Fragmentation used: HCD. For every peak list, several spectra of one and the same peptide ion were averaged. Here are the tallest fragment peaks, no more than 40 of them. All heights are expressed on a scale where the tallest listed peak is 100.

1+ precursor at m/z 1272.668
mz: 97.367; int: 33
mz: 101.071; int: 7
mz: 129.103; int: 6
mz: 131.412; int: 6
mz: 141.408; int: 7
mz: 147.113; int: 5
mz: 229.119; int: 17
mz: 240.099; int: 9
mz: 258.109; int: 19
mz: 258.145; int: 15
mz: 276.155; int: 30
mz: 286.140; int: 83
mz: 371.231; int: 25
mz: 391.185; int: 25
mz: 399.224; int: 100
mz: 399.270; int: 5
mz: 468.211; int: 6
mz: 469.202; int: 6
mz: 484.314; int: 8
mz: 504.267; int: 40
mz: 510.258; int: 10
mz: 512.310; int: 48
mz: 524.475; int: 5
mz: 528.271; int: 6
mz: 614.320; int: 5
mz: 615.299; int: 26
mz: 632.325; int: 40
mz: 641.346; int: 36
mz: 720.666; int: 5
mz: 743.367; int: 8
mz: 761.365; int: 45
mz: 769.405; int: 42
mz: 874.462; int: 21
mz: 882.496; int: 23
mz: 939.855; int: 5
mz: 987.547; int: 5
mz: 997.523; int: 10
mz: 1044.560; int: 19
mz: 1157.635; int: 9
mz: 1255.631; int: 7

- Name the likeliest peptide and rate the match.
    DLGLIEQIDEK (99%)

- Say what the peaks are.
  Q immonium = 101.071, y1-18 = 129.103, y1 = 147.113, b2 = 229.119, internal EQ-18 = 240.099, internal EQ = 258.109, a3 = 258.145, y2 = 276.155, b3 = 286.140, a4 = 371.231, y3 = 391.185, b4 = 399.224, a5 = 484.314, y4 = 504.267, b5 = 512.310, y5-18 = 614.320, y5-17 = 615.299, y5 = 632.325, b6 = 641.346, y6-18 = 743.367, y6 = 761.365, b7 = 769.405, y7 = 874.462, b8 = 882.496, y8 = 987.547, b9 = 997.523, y9 = 1044.560, y10 = 1157.635, parent-17 = 1255.631

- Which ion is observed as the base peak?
  Ion b4 is the peak at m/z 399.224: the first 4 residues (DLGL), charge 1+.

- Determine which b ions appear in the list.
  b2, b3, b4, b5, b6, b7, b8 and b9.

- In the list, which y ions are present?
  y1, y2, y3, y4, y5, y6, y7, y8, y9 and y10.

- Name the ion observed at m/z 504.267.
  The identity of the m/z 504.267 peak is y4: the last 4 residues (IDEK), charge 1+.